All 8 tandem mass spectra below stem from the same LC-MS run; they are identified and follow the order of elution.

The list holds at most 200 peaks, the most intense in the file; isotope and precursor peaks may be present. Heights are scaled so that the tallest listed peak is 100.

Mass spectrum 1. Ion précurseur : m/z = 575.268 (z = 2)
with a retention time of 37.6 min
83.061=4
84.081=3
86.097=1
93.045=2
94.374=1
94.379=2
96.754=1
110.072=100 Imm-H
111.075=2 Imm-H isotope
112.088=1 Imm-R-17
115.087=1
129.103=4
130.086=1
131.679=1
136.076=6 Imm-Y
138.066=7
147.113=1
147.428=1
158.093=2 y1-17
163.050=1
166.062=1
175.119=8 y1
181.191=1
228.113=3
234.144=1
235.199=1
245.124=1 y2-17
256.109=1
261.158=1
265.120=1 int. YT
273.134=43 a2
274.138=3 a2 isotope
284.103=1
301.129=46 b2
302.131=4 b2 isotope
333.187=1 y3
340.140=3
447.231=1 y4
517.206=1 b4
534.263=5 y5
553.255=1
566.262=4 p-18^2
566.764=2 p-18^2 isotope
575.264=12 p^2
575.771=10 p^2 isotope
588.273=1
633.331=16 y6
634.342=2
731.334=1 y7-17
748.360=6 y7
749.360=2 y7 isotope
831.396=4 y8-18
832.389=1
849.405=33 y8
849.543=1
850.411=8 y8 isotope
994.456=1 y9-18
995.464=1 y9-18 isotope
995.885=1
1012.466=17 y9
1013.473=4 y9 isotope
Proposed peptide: HYTDVSNASR
Confidence in the match: near certain
Intensity explained: 88%
Cleavages seen: 8 of 9
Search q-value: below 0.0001

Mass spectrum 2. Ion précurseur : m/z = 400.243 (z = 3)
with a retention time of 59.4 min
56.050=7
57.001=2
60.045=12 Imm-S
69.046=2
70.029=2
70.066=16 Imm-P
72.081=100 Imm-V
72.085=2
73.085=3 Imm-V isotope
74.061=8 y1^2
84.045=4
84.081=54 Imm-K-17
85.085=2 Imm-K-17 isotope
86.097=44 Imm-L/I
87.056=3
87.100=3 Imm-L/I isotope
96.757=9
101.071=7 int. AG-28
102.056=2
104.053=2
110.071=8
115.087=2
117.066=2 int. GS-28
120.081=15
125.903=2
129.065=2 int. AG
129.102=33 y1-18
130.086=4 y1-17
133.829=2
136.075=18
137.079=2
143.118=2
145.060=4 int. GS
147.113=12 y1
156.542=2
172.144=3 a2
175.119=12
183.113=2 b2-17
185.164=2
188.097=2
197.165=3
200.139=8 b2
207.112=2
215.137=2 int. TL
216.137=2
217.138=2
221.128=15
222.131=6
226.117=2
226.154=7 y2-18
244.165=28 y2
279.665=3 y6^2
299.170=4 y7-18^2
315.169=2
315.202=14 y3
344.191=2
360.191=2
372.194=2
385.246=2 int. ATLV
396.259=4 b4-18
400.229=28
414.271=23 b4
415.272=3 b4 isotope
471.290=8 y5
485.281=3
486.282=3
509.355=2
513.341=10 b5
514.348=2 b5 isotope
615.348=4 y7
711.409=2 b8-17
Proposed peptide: KATLVAGSGVAPK
Confidence in the match: near certain
Intensity explained: 71%
Cleavages seen: 9 of 12
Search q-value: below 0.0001

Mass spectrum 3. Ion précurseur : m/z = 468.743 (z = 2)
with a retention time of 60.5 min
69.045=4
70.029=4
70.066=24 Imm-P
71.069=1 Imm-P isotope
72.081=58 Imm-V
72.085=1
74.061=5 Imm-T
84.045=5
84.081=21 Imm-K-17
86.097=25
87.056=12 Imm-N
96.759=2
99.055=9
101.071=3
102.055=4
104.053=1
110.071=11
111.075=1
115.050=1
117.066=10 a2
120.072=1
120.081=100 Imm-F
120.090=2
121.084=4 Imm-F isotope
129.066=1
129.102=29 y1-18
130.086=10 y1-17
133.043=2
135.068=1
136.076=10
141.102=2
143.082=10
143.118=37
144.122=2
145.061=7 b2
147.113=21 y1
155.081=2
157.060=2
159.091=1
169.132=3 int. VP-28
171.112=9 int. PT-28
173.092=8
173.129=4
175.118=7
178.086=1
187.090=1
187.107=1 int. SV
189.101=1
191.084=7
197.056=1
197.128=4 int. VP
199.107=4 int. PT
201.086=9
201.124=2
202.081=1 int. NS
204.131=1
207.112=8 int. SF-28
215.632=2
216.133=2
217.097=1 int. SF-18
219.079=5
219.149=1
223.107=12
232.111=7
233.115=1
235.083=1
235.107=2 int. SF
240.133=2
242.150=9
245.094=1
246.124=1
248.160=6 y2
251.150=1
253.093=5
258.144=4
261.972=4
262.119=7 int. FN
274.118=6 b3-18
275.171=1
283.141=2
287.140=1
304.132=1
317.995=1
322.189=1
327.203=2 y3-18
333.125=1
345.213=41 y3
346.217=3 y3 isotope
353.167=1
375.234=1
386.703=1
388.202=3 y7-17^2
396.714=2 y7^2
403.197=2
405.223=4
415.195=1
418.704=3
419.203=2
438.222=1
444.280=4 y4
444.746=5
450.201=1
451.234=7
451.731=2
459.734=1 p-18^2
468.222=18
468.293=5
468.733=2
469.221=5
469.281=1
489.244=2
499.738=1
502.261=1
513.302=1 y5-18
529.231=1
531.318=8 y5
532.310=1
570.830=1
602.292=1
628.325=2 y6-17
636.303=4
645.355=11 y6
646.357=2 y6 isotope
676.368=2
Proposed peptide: GSFNSVPTK
Confidence in the match: near certain
Intensity explained: 57%
Cleavages seen: 7 of 8
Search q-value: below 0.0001

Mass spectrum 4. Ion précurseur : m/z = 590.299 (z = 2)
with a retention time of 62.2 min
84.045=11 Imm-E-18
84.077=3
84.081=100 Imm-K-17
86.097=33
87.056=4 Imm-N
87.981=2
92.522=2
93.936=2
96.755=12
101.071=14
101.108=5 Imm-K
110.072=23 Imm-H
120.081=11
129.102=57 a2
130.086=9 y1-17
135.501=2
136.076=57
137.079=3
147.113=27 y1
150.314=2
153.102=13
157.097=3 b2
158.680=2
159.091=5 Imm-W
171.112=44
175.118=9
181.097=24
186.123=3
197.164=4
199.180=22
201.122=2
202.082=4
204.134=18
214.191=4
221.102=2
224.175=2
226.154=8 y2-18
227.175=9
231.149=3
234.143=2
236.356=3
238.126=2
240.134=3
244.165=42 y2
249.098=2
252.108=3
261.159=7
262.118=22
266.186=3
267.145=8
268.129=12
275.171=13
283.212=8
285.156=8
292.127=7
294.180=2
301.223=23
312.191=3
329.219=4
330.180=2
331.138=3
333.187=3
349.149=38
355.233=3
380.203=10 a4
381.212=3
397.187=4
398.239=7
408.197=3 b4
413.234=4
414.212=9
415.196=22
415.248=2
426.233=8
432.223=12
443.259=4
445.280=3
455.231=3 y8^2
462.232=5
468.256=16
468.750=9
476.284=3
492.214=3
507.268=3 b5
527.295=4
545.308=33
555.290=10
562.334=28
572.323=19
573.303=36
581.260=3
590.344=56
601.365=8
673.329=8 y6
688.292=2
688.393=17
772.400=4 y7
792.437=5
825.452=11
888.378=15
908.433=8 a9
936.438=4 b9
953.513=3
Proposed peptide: GVNHVEGGWPK
Confidence in the match: near certain
Intensity explained: 28%
Cleavages seen: 6 of 10
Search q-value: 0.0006

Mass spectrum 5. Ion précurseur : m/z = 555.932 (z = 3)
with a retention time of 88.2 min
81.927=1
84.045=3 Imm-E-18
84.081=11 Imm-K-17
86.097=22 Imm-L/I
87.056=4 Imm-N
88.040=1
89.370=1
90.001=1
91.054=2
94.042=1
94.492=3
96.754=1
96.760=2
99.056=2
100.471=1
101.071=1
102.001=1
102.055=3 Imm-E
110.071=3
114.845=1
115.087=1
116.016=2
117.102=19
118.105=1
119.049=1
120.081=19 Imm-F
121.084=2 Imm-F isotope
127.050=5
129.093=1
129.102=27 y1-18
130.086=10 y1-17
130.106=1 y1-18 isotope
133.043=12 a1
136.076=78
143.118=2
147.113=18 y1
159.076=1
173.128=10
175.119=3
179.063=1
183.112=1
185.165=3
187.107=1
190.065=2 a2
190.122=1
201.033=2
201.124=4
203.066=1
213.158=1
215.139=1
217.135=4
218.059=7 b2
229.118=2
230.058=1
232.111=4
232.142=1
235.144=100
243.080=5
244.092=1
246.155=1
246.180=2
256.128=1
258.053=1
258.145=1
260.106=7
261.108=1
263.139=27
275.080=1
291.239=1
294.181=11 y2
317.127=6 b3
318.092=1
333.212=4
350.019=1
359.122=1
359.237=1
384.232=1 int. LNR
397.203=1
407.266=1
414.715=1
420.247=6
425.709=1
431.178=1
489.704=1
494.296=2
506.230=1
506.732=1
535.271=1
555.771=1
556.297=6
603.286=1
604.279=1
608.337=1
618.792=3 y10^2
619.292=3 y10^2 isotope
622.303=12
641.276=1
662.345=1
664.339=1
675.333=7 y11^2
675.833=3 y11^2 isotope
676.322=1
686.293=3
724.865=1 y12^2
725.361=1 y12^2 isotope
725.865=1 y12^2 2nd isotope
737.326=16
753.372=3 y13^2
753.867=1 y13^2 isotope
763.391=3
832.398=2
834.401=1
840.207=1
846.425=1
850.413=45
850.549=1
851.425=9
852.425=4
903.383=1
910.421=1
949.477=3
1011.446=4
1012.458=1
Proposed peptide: C[+57.0215]GVLNRPC[+57.0215]TANEFK
Confidence in the match: very likely
Intensity explained: 29%
Cleavages seen: 6 of 13
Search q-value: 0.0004
Looks chimeric with: YVLDSDSSVK, charge 2, m/z 556.78; its peaks: y2 = 246.180, b2 = 263.139, y3 = 333.212, y4 = 420.247, y5 = 535.271, y6 = 622.303, y7 = 737.326, y8 = 850.413, y9 = 949.477

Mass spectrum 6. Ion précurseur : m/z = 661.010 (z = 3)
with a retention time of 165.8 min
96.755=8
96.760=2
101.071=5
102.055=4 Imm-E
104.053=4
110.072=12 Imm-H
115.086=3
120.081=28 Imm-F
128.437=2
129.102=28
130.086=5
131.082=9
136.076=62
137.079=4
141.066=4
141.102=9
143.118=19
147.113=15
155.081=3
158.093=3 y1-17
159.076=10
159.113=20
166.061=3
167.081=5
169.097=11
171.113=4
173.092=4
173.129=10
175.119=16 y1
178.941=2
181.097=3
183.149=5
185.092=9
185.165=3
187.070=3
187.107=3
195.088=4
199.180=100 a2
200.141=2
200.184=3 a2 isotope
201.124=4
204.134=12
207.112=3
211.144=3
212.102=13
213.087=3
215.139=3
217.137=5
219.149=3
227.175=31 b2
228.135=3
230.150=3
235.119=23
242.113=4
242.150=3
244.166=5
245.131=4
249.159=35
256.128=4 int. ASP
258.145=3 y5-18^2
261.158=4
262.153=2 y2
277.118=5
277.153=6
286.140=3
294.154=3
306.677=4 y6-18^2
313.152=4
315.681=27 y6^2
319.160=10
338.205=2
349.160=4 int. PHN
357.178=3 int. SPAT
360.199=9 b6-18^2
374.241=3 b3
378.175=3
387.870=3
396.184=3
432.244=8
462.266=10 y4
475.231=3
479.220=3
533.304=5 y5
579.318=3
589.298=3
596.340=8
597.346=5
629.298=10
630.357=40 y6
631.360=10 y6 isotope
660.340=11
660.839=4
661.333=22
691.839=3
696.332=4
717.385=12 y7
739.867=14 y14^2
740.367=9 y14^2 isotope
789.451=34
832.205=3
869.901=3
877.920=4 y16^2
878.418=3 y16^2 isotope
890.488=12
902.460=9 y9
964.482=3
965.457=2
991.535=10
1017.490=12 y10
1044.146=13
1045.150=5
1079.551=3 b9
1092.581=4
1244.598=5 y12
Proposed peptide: IIFEPHNIDNASPATVSR
Confidence in the match: near certain
Intensity explained: 38%
Cleavages seen: 12 of 17
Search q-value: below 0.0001

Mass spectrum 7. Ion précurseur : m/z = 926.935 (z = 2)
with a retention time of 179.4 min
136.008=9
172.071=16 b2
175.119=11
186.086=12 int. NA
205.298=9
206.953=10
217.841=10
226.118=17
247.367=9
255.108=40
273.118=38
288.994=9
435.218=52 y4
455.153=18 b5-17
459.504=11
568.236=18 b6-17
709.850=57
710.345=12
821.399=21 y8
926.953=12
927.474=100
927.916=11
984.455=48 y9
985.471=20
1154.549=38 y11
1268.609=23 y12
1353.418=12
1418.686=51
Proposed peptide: GNADNINGLYSDAISNSK
Confidence in the match: very likely
Intensity explained: 36%
Cleavages seen: 6 of 17
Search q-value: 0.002

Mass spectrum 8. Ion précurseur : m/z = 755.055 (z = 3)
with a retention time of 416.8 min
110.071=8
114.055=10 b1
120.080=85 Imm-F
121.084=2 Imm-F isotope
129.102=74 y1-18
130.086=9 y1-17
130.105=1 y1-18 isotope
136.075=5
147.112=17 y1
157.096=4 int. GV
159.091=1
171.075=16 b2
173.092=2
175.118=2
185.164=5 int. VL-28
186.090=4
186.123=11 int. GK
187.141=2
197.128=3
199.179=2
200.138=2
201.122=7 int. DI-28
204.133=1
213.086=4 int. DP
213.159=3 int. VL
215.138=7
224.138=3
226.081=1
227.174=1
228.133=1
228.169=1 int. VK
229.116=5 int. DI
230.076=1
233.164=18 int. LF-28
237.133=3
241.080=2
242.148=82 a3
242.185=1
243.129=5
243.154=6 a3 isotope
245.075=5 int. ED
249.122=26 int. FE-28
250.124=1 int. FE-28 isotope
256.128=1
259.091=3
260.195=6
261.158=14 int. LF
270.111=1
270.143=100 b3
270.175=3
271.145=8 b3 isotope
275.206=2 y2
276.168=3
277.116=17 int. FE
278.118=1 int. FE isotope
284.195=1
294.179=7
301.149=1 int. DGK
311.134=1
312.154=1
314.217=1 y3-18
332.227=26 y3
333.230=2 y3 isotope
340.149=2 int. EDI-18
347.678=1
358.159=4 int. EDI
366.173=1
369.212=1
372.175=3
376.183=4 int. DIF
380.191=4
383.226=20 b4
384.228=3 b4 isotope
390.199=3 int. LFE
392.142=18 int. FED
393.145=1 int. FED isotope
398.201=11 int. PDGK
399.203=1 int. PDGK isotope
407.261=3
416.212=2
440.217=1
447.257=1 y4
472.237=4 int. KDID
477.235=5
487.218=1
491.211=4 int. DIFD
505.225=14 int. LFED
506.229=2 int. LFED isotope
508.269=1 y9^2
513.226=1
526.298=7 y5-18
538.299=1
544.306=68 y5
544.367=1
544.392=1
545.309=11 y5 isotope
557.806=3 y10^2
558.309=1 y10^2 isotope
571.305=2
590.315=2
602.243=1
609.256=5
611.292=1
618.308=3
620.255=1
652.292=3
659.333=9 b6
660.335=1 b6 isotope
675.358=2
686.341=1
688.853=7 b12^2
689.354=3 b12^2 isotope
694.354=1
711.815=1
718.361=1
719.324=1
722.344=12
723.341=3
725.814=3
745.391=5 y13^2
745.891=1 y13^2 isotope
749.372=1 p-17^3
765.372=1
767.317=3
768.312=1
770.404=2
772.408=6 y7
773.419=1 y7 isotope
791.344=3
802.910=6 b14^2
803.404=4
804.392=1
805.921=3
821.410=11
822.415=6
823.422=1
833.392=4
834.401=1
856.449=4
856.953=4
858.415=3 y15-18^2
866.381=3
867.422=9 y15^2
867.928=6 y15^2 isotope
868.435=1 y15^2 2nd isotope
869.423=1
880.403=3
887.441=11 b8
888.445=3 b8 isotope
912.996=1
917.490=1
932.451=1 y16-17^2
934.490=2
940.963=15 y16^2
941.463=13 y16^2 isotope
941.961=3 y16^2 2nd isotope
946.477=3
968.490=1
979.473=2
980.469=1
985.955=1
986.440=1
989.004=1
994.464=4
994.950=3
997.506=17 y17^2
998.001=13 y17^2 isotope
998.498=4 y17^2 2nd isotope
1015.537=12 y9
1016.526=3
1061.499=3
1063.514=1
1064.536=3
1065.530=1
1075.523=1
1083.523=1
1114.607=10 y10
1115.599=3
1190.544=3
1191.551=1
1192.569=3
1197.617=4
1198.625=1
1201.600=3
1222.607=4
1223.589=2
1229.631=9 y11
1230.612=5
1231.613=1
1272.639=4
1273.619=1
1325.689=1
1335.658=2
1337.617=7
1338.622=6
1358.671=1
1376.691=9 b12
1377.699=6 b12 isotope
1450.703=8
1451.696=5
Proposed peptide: [+42.0106]-AGVLFEDIFDVKDIDPDGKK
Confidence in the match: near certain
Intensity explained: 74%
Cleavages seen: 19 of 19
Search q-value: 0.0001

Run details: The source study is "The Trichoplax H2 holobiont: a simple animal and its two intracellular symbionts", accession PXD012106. The sample material stems from Trichoplax sp. H2. Sample details: material: whole animals. The digestion used trypsin. Measured on Q Exactive (HCD).